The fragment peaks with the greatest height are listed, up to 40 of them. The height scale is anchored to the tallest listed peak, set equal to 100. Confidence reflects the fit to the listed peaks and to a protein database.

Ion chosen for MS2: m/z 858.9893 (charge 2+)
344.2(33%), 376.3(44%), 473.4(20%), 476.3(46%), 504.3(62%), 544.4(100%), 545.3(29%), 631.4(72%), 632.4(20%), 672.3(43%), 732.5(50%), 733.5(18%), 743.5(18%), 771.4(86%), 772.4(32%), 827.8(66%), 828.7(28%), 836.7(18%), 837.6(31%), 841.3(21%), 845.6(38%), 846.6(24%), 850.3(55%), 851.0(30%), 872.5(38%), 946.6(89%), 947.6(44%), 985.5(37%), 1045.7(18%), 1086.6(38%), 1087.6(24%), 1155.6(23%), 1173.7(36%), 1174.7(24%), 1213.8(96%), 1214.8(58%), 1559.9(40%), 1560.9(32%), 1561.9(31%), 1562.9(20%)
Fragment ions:
376.3 → y(1) +K(tmt)
544.4 → y(3) +PA
631.4 → y(4) +S
732.5 → y(5) +T
845.6 → y(6) +L
946.6 → y(7) +T
1045.7 → y(8) +V
1213.8 → y(10) +PA
344.2 → b(1) +(tmt)-N
504.3 → b(2) +C(cam)
672.3 → b(4) +PA
771.4 → b(5) +V
872.5 → b(6) +T
985.5 → b(7) +L
1086.6 → b(8) +T
1173.7 → b(9) +S
1155.6 → b(9)-H2O
476.3 → a(2)
743.5 → a(5)
850.3 → prec-H2O^2+
851.0 → prec-NH3^2+
545.3 → y(3) 13C
632.4 → y(4) 13C
733.5 → y(5) 13C
772.4 → b(5) 13C
846.6 → y(6) 13C
947.6 → y(7) 13C
1087.6 → b(8) 13C
1174.7 → b(9) 13C
1214.8 → y(10) 13C
Proposed sequence: (tmt)-NC(cam)PAVTLTSPAK(tmt)
Confidence in the match: near certain
Theoretical neutral mass: 1715.9646 Da; Mass error: -0.3 ppm; Intensity explained: 81%; From protein: Transcription factor 20 (TCF20, Q9UGU0); Organism: Homo sapiens; Observed mass: 1715.964 Da

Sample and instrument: The sample was obtained from Homo sapiens. enzyme=trypsin. Setup: Orbitrap Fusion, CID. Fragment masses are of low resolution, good to about 0.5 m/z.